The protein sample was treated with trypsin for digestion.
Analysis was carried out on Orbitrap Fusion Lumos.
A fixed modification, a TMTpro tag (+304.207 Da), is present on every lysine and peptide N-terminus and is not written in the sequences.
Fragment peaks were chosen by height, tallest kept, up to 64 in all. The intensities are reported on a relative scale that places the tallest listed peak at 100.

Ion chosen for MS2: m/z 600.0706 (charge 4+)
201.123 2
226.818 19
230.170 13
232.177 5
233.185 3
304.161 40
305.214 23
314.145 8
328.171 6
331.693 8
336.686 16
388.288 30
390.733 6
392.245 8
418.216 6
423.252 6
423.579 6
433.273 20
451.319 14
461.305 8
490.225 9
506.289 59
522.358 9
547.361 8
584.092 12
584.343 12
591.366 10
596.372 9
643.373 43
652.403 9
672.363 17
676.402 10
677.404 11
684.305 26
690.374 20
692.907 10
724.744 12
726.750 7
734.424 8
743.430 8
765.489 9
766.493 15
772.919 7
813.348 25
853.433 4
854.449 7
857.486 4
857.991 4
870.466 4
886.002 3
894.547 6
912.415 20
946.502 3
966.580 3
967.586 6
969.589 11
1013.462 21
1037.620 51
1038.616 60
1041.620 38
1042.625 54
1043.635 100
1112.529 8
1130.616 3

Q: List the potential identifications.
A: SNPSYKVTVEGHADER (0.99)

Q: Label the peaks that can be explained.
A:
304.161: y2+
305.214: intact tag
314.145: y5++
392.245: b1+
490.225: y4+
506.289: b2+
643.373: b6++
672.363: b4-H2O+
684.305: y6+
690.374: b4+
692.907: b7++
734.424: b8-H2O++
743.430: b8++
772.919: y11++
813.348: y7+
853.433: b5+
854.449: y12++
857.486: b10++
857.991: b10++ iso1
886.002: b11++
912.415: y8+
946.502: y14++
1013.462: y9+
1112.529: y10+

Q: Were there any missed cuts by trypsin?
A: 1 found, after K6.